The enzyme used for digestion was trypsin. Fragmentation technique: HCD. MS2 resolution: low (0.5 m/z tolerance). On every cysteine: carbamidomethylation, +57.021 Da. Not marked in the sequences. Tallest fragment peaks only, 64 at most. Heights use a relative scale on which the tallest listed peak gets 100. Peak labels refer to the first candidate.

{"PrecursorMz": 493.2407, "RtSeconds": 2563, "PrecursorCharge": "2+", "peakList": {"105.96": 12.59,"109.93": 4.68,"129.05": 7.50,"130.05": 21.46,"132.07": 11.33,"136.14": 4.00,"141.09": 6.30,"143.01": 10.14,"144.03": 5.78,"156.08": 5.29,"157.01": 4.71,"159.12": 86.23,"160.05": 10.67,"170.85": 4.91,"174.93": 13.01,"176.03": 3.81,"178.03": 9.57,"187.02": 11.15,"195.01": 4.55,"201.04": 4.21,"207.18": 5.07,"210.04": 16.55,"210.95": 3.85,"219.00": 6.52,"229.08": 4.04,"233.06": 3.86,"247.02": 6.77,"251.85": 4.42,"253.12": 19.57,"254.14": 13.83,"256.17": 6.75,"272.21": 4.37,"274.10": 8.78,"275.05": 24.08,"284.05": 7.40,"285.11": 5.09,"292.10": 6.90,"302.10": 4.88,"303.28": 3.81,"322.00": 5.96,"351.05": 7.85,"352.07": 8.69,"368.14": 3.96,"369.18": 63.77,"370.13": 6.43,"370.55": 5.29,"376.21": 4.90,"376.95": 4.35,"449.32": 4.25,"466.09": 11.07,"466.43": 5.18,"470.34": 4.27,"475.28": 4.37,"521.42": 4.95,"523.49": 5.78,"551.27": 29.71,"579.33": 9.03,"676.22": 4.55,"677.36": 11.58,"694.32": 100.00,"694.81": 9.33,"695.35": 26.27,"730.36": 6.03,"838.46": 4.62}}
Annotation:
mz,ion
105.96,y1+ +S
292.10,y2+ +W
254.14,b2+ +RP
369.18,b3+ +D
466.09,b4+ +P
579.33,b5+ +I
694.32,b6+ +D
274.10,y2-H2O+
275.05,y2-NH3+
352.07,b3-NH3+
677.36,b6-NH3+
129.05,a1+
551.27,a5+
159.12,immonium W
370.13,b3+ isotope
Best match: RPDPIDWS (near certain, 99%)
Chemical formula: C44H64N12O14
Intensity explained: 53%
Cleavages seen: 6 of 7